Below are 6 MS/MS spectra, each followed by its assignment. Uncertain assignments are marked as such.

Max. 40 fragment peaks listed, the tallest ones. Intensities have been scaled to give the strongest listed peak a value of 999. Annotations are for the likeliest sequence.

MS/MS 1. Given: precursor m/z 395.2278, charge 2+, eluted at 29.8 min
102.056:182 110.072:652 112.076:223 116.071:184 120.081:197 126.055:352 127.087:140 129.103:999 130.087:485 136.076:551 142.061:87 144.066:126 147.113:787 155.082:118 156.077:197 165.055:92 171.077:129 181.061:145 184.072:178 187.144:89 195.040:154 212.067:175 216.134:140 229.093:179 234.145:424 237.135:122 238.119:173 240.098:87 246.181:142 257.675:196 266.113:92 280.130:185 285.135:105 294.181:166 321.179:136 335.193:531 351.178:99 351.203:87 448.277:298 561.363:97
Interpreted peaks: 147.113: y1 +K, 234.145: y2 +S, 335.193: y3 +T, 448.277: y4 +L, 561.363: y5 +L, 229.093: b2 +NN, 129.103: y1-H2O, 130.087: y1-NH3, 216.134: y2-H2O, 212.067: b2-NH3
Proposed peptides:
- NNLLTSK - 99%

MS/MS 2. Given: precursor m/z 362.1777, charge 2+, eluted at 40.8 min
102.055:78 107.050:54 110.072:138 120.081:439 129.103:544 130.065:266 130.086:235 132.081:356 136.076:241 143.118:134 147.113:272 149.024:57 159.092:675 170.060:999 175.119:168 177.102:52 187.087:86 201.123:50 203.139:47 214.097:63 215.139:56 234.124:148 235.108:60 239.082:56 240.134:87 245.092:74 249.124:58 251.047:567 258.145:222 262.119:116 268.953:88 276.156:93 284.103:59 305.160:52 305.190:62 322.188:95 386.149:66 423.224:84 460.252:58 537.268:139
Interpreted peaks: 175.119: y1 +R, 262.119: y5++, 201.123: b2 +TV, 258.145: b3 +G, 240.134: b3-H2O
Proposed peptides:
- TVGGSM[+15.9949]R - 85%

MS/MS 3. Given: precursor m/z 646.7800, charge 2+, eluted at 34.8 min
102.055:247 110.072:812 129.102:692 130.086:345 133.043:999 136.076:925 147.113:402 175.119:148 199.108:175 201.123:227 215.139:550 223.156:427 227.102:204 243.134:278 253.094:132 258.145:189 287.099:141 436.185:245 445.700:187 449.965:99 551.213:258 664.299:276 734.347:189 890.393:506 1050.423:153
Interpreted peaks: 147.113: y1 +K, 436.185: y3 +C[+57.0215]E, 551.213: y4 +D, 664.299: y5 +I, 890.393: y7 +PE, 445.700: y7++, 1050.423: y8 +C[+57.0215], 243.134: b2 +LE, 129.102: y1-H2O, 130.086: y1-NH3, 258.145: y2-H2O, 215.139: a2, 102.055: immonium E, 133.043: immonium C(cam)
Proposed peptides:
- LEC[+57.0215]PEIDC[+57.0215]EK - 99%

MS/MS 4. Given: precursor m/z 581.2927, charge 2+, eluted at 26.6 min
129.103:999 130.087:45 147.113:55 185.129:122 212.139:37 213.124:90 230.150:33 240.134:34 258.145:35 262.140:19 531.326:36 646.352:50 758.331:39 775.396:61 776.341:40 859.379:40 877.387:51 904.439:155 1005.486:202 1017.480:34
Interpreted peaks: 147.113: y1 +K, 531.326: y4 +QQK, 775.396: y6 +DE, 904.439: y7 +E, 258.145: b2 +KE, 129.103: y1-H2O, 130.087: y1-NH3, 240.134: b2-H2O, 230.150: a2
Proposed peptides:
- KEEDEQQKK - 98%

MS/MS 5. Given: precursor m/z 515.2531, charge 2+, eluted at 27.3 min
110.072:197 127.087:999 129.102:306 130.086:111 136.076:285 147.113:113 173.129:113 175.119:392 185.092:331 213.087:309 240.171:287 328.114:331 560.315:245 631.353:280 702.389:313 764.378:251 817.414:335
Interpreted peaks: 175.119: y1 +R, 560.315: y5, 631.353: y6 +A, 702.389: y7 +A, 817.414: y8 +D, 213.087: b2 +DP, 328.114: b3 +D, 185.092: a2
Proposed peptides:
- DPDAANSAIR - 99%

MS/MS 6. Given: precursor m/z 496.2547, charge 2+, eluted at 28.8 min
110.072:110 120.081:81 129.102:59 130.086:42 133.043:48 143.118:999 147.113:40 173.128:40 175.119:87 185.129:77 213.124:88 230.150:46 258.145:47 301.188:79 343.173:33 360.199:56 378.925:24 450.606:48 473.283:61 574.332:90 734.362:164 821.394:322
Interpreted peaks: 175.119: y1 +R, 360.199: y3 +GQ, 734.362: y6 +LNM[+15.9949], 258.145: b2 +KE, 343.173: y3-NH3, 230.150: a2
Proposed peptides:
- KELNM[+15.9949]GQR - 60%

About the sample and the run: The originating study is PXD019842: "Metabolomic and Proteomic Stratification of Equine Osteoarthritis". Sample: Equus caballus. Synovial fluid from horses with varying osteoarthritis severity was analysed by label-free proteomics, both native and after ProteoMiner depletion. The study aims to find protein markers that stratify osteoarthritis severity. Synovial fluid treated with hyaluronidase and filtered; native or ProteoMiner-depleted; trypsin (plus Lys-C for depleted) digestion; nanoLC Q Exactive, 60, 90 or 120 min gradients. Digestion was done with trypsin. Data were collected on Q Exactive.